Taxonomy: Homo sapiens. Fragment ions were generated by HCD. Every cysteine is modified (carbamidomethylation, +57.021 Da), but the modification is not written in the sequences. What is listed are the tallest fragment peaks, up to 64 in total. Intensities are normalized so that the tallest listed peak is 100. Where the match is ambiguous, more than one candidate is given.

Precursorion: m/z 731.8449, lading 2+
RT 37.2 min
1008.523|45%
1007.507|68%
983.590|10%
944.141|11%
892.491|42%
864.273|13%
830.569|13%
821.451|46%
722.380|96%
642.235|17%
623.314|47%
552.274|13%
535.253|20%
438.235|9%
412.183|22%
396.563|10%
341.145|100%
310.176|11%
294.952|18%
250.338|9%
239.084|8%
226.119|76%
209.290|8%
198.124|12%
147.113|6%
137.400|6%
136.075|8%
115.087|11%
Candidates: {"DDPQDAVVANQYK": 0.99}
Modifications: none | Error: +1.1 ppm | Intensity explained: 78% | Protein: Ubiquitin-conjugating enzyme E2 K (UBE2K, P61086) | Taxon: Homo sapiens | Measured neutral mass: 1461.675 Da
Assignments:
1008.523|45% <none>
1007.507|68% <y9>
983.590|10% <none>
944.141|11% <none>
892.491|42% <y8>
864.273|13% <none>
830.569|13% <none>
821.451|46% <y7>
722.380|96% <y6>
642.235|17% <b6>
623.314|47% <y5>
552.274|13% <y4>
535.253|20% <y4-NH3>
438.235|9% <y3>
412.183|22% <internal PQDA>
396.563|10% <none>
341.145|100% <internal DPQ>
310.176|11% <y2>
294.952|18% <none>
250.338|9% <none>
239.084|8% <none>
226.119|76% <internal PQ>
209.290|8% <none>
198.124|12% <internal PQ-CO>
147.113|6% <y1>
137.400|6% <none>
136.075|8% <immonium Y>
115.087|11% <none>